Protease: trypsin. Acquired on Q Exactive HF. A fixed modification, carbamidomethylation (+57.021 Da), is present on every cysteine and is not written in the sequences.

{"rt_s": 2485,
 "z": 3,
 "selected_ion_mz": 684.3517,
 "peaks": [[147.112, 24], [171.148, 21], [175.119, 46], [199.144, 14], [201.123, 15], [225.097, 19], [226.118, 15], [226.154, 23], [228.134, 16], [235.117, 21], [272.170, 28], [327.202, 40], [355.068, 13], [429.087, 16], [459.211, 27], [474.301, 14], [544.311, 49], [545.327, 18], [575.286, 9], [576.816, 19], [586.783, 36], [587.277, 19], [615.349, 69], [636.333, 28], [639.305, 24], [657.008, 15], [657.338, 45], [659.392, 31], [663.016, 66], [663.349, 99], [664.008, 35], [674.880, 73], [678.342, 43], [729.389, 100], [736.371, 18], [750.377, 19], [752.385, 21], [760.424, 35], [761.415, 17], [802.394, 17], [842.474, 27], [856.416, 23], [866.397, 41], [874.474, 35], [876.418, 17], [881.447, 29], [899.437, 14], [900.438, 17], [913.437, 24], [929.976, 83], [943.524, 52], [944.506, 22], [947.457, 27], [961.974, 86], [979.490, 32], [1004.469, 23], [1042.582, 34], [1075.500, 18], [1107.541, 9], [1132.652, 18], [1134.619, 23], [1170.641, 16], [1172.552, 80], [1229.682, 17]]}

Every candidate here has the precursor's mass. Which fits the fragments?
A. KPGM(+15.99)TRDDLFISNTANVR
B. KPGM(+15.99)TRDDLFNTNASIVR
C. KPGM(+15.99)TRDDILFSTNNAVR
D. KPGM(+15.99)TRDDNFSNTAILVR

B = KPGM(+15.99)TRDDLFNTNASIVR.

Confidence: very high, 99%
Matched peaks:
* 175.119 = y1
* 226.154 = b2
* 459.211 = b8^2+
* 474.301 = y4
* 659.392 = y6
* 663.016 = precursor-CH4SO^3+
* 663.349 = precursor-CH4SO^3+ M+1
* 678.342 = precursor-H2O^3+
* 752.385 = y13-NH3^2+
* 760.424 = y7
* 802.394 = b7
* 874.474 = y8
* 876.418 = y15-NH3^2+
* 881.447 = y16-CH4SO^2+
* 913.437 = y16^2+
* 929.976 = b17-H2O^2+
* 961.974 = y17^2+
* 1134.619 = y10
Further peaks fit a co-eluting peptide: EDRPDGPVLQAM(+15.99)PSEQIR [z=3] - y6 729.389, b8 866.397, y8 947.457, b9 979.490, b10 1107.541